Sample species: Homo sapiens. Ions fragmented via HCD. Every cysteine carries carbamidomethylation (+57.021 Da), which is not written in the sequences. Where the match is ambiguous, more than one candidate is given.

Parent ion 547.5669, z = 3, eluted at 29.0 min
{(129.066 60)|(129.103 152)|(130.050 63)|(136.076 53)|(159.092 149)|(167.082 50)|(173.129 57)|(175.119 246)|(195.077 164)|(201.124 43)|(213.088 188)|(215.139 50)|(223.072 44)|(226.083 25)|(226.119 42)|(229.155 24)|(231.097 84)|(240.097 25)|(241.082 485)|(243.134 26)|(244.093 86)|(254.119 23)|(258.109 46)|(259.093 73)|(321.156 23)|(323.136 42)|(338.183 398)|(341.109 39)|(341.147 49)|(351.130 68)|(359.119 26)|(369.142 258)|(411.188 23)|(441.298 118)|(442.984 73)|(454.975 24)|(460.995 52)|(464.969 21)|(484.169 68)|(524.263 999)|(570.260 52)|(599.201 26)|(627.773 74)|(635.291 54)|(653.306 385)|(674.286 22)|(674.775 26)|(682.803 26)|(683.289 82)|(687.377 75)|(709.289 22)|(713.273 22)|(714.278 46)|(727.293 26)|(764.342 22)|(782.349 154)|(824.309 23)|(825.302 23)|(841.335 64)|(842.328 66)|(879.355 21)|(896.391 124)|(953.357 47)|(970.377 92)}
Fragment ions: y1 +R at 175.119, y2 +Y at 338.183, y3 +W at 524.263, y4 +E at 653.306, y5 +E at 782.349, y6 +N at 896.391, y8(2+) +DK at 570.260, y9(2+) +D at 627.773, b2 +EE at 259.093, y2-17 at 321.156, y3-17(2+) at 254.119, y4-18 at 635.291, y5-18 at 764.342, y10-18(2+) at 682.803, y10-17(2+) at 683.289, b2-18 at 241.082, b3-18 at 369.142, b4-18 at 484.169, b5-18 at 599.201, b6-18 at 727.293, b7-18 at 841.335, b8-18 at 970.377, a2 at 231.097, EQ-18 internal at 240.097, QD internal at 244.093, EQ internal at 258.109, QDD internal at 359.119, Y immonium at 136.076, W immonium at 159.092
Match: EEQDDKNEEWYR
Conf.: very strong
Alternative assignments: nothing close
PTMs: none | Precursor error: +2.3 ppm | Backbone bonds with an ion: 9 of 11 | Source protein: Ankyrin repeat domain-containing protein 49 (ANKRD49, Q8WVL7) | Position in protein: 53-64 | Observed mass: 1639.679 Da